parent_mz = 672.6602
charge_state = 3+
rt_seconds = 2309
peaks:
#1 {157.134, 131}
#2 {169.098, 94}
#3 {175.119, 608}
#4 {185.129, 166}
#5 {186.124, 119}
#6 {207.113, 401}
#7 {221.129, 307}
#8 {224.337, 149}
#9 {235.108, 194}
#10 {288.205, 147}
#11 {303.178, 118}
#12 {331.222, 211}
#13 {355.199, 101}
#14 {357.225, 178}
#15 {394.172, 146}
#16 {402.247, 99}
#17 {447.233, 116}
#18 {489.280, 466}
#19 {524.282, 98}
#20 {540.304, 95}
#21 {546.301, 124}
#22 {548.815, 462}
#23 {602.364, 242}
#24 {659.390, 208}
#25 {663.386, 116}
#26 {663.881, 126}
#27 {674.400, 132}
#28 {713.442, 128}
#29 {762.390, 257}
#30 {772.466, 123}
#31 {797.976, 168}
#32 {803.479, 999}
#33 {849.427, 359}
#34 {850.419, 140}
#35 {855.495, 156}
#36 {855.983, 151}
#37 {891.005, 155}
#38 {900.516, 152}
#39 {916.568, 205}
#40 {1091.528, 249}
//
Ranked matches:
* IATFSNYQGGQSC(+57.02)ISVQR [secure]
Calculated mass: 2014.9531 Da
Error: +2.8 ppm
Backbone bonds with an ion: 9 of 17
Observed mass: 2014.959 Da
Peak labels:
- a2, 157.134
- y1, 175.119
- b2, 185.129
- y2, 303.178
- y3, 402.247
- y4, 489.280
- y5, 602.364
- y6, 762.390
- y7, 849.427
- y10, 1091.528

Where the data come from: The sample comes from Streptomyces peucetius subsp. caesius. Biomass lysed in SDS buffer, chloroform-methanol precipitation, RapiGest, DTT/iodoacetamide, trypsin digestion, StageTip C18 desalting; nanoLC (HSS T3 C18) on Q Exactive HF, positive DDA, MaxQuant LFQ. Digested with trypsin. Data were collected with HCD fragmentation on Q Exactive HF.